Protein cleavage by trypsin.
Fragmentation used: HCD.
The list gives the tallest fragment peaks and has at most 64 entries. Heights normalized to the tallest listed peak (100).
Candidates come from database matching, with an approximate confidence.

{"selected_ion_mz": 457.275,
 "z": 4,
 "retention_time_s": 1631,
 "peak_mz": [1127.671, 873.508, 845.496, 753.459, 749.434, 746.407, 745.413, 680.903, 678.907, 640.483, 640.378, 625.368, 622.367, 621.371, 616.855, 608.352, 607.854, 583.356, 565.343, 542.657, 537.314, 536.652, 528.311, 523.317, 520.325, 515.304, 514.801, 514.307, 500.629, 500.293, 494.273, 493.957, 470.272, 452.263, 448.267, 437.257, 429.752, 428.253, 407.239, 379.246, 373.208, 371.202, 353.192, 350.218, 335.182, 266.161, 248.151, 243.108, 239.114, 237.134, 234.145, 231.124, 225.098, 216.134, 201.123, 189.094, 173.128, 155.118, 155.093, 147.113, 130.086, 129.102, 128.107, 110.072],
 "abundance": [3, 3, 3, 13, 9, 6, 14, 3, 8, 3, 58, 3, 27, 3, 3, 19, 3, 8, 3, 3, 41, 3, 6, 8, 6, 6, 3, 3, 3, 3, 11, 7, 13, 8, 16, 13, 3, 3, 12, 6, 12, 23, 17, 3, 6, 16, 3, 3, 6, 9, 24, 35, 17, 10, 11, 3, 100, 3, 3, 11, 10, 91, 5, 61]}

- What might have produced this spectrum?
  TVKHKLQTHIGLVHSK (99%)

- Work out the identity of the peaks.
  147.113  y1
234.145  y2
371.202  y3
470.272  y4
583.356  y5
640.378  y6
753.459  y7
616.855  y11++
680.903  y12++
749.434  y13++
542.657  y14+++
201.123  b2
537.314  b9++
622.367  b11++
678.907  b12++
129.102  y1-H2O
130.086  y1-NH3
216.134  y2-H2O
353.192  y3-H2O
452.263  y4-H2O
565.343  y5-H2O
607.854  y11-H2O++
608.352  y11-NH3++
448.267  b4-H2O
528.311  b9-H2O++
173.128  a2
225.098  int. HS
237.134  int. VH
239.114  int. TH
266.161  int. KH
350.218  int. LVH
379.246  int. HKL
407.239  int. GLVH
110.072  immonium H

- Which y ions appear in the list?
  y1, y2, y3, y4, y5, y6, y7, y11, y12, y13 and y14.

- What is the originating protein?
  Leucine-rich repeat-containing protein 42 (LRRC42, Q9Y546), residues 275 to 290.

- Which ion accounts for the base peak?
  That peak, m/z 173.128, is a2: the first 2 residues (TV), charge 1+, minus CO.

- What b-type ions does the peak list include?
  b2, b9, b11 and b12.